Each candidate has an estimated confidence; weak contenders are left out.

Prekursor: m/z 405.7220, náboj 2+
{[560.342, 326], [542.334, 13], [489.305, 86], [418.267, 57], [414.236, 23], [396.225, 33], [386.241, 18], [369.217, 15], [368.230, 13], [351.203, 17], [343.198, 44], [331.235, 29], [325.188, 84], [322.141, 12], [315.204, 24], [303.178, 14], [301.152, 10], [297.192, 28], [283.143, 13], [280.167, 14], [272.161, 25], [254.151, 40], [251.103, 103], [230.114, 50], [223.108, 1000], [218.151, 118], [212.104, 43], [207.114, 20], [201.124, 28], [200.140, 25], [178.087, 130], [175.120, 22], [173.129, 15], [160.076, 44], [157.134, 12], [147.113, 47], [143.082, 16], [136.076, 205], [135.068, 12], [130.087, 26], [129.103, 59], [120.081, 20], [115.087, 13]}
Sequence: SYAASLAK
Posterior probability: 99%
PTMs: none
Theoretical neutral mass: 809.4283 Da
Error: +1.4 ppm
Species: Homo sapiens
Neutral mass: 809.429 Da
Stretches of unproven order: S1-Y2
Assigned peaks: y1+ +K = 147.113, y2+ +A = 218.151, y3+ +L = 331.235, y4+ +S = 418.267, y5+ +A = 489.305, y6+ +A = 560.342, b2+ +SY = 251.103, b3+ +A = 322.141, y1-H2O+ = 129.103, y1-NH3+ = 130.087, y2-H2O+ = 200.140, y2-NH3+ = 201.124, y6-H2O+ = 542.334, y6-NH3++ = 272.161, a2+ = 223.108, AA-CO internal = 115.087, AA internal = 143.082, AAS-H2O internal = 212.104, AAS internal = 230.114, AASL internal = 343.198, imm. Y = 136.076

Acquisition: Species sampled: Homo sapiens. These are HCD spectra.